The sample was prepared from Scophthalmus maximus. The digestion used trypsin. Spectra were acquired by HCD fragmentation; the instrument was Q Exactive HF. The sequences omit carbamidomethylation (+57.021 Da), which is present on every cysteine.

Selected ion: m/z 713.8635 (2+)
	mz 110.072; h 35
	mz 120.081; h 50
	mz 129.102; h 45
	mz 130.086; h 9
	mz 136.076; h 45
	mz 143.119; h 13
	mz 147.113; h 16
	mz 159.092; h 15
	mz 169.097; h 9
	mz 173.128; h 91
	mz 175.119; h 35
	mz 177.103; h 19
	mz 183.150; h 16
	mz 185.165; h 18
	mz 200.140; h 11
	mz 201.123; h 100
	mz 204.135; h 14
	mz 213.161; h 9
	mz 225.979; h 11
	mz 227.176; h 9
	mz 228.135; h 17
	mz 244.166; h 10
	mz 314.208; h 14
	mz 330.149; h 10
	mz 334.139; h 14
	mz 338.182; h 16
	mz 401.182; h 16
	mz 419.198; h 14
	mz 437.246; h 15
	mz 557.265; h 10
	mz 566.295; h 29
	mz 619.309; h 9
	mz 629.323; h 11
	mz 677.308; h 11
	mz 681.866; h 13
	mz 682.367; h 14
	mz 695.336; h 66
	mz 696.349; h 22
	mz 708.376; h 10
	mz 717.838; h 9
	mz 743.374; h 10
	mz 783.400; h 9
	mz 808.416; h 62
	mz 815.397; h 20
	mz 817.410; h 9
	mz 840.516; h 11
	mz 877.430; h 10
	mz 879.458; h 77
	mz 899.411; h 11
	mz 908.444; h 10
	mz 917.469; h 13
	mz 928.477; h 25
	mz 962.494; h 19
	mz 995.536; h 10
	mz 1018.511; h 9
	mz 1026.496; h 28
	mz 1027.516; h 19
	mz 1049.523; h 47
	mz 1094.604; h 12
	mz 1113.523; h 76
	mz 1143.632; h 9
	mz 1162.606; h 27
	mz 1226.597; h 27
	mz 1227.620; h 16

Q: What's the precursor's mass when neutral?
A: Neutral mass = 2 × (m/z − 1.00728) = 1425.712 Da.

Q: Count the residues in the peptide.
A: It has 12 residues.

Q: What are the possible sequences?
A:
#1 SIISM(ox)AIEEVYR	confident

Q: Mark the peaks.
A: 136.08 (imm Y), 173.13 (a2), 175.12 (y1), 201.12 (b2), 227.18 (int. II), 314.21 (b3), 338.18 (y2), 419.20 (int. ISM(ox)A), 437.25 (y3), 557.27 (y9++), 566.30 (y4), 619.31 (b6), 681.87 (p-CH4SO++), 682.37 (p-CH4SO++ isotope), 695.34 (y5), 808.42 (y6), 879.46 (y7), 962.49 (y8-CH4SO), 1026.50 (y8), 1049.52 (y9-CH4SO), 1113.52 (y9), 1162.61 (y10-CH4SO), 1226.60 (y10)

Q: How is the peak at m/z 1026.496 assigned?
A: The peak at m/z 1026.496 is y8: the last 8 residues (MAIEEVYR), charge 1+.

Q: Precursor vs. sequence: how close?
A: Theoretical m/z = 713.8660, thus error = -3.4 ppm.

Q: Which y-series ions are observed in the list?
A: y1, y2, y3, y4, y5, y6, y7, y8, y9 and y10.

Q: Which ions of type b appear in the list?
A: b2, b3 and b6.